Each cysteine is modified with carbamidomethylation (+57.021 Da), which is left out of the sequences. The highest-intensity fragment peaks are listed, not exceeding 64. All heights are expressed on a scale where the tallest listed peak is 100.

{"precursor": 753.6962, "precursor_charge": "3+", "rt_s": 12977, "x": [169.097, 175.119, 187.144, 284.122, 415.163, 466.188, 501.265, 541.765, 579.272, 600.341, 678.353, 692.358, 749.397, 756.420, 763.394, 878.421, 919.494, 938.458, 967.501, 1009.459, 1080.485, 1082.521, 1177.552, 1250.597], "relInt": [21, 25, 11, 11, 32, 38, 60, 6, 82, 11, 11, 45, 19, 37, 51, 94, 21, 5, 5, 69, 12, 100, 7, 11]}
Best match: LQDLHAAFADPAMDAILCMR 99%
Mods: only the fixed ones; Calculated monoisotopic mass: 2258.0646 Da; Mass error: +1.0 ppm; Explained intensity: 81%; Backbone bonds with an ion: 12 of 19; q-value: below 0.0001; Taxon: Pseudomonas putida; Neutral mass: 2258.067 Da; Residues whose order the peaks leave open: L1-A6, F8-A9, C18-M19
Fragment ions: 1082.52 [b10]; 878.42 [y7]; 579.27 [y4]; 1009.46 [y8]; 763.39 [y6]; 692.36 [y5]; 466.19 [y3]; 415.16 [internal-DPAM]; 175.12 [y1]; 169.10 [internal-PA]; 749.40 [b7]; 1080.49 [y9]; 1250.60 [b12]; 284.12 [internal-ADP]; 678.35 [b6]; 1177.55 [y10]; 541.77 [b10++]; 967.50 [b9]

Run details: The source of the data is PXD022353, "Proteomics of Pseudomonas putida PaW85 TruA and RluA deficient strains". The sample comes from Pseudomonas putida KT2440. The sample: strain: PaW85 (KT2440 isogenic); material: whole cells; genotype: wild type; medium: M9 glucose + casamino acids; time: mid-log phase. Enzyme: trypsin. Acquisition instrument: LTQ Orbitrap XL.